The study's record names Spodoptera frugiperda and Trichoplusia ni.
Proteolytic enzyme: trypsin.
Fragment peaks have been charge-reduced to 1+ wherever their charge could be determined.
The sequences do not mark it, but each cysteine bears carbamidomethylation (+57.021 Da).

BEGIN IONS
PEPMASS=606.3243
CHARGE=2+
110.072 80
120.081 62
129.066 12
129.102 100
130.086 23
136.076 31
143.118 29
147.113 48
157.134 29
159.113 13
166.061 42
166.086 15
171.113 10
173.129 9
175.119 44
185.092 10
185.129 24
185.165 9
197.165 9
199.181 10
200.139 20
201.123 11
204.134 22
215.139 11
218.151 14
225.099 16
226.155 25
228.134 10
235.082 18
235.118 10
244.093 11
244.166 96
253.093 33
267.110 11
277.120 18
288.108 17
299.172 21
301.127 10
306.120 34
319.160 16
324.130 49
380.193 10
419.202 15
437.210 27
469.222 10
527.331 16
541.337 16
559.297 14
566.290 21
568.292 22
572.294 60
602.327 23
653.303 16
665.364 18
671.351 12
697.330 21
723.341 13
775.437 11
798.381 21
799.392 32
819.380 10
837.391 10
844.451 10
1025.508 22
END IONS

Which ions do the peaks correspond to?
147.113: y1 +K
244.166: y2 +P
541.337: y5 +PSL
775.437: y7 +FS
166.061: b1 +[Formyl]-H
253.093: b2 +S
324.130: b3 +A
437.210: b4 +L
129.102: y1-H2O
130.086: y1-NH3
226.155: y2-H2O
235.082: b2-H2O
306.120: b3-H2O
419.202: b4-H2O
653.303: b6-H2O
837.391: b8-H2O
225.099: a2
110.072: immonium H
120.081: immonium F

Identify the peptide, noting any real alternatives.
[Formyl]-HSALFSPSLPK (confidence 0.90)

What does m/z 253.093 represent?
Assignment for m/z 253.093: b2, i.e. the first 2 residues (HS), charge 1+.

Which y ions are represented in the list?
y1, y2, y5 and y7.

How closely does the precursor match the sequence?
Calc. m/z 606.3246, error -0.5 ppm.